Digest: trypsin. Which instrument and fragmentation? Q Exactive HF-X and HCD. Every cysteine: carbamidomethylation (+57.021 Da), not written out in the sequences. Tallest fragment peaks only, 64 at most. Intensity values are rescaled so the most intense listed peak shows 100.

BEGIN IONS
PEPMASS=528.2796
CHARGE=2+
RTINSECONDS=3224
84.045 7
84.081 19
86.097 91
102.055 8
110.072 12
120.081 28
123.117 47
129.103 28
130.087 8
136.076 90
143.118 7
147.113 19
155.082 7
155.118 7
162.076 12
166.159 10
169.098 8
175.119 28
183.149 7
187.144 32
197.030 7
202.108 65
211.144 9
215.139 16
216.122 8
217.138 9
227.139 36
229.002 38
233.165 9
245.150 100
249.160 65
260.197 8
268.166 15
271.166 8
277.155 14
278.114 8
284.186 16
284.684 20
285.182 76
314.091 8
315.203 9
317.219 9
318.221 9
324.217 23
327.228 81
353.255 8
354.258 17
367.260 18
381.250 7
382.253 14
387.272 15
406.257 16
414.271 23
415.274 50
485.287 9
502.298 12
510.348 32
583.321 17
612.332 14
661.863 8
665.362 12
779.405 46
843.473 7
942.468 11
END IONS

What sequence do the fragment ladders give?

Since the precursor at m/z 528.2796 has charge 2+, its neutral mass is 1054.545 Da.

y ions read from the C-terminal end; the starting point is water plus a proton (19.018):
y1 175.119: +156.101 = R
y3 387.272: +212.153 = a gap (could be L/I + V, in either order)
y4 502.298: +115.026 = D
y5 665.362: +163.064 = Y
y6 779.405: +114.043 = N
y7 942.468: +163.063 = Y
Step from the last y ion to MH+: 113.08 = L/I

From these steps alone: LYNYD[212.153]R. L = Leu or Ile.

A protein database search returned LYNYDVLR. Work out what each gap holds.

VL weighs 212.152, for the gap of 212.153.
The peptide's calculated mass is 1054.545 Da.

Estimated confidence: 0.99
Peak assignments: 86.097 (imm L/I) | 136.076 (imm Y) | 175.119 (y1) | 249.160 (a2) | 277.155 (b2) | 387.272 (y3) | 502.298 (y4) | 665.362 (y5) | 779.405 (y6) | 942.468 (y7)